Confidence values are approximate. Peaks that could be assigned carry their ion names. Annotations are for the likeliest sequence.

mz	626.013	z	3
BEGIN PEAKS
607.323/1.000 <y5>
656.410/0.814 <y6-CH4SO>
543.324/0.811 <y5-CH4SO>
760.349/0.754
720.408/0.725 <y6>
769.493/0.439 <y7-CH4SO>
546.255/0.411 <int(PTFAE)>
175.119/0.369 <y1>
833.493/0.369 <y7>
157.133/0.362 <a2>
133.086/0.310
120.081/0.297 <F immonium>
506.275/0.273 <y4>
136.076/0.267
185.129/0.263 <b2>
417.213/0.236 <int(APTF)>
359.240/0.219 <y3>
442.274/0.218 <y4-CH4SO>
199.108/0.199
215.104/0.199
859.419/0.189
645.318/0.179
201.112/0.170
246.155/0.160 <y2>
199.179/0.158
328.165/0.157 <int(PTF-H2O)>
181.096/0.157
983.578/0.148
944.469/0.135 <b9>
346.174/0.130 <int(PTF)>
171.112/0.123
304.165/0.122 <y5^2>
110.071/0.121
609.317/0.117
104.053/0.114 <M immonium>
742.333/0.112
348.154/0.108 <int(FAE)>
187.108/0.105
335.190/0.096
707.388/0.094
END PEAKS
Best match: IAPTFAEVDVLITM[Oxidation]LAR
Conf.: 99%
PTMs: oxidation on M14
Molecular formula: C85H142N20O25S
Cleavages seen: 9 of 16
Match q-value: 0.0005
Neutral mass: 1875.017 Da
Order taken from the database: I1-A2, P3-D9

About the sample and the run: Proteins were subjected to digestion with trypsin. The measurements used Q Exactive HF as the mass spectrometer and HCD for fragmentation.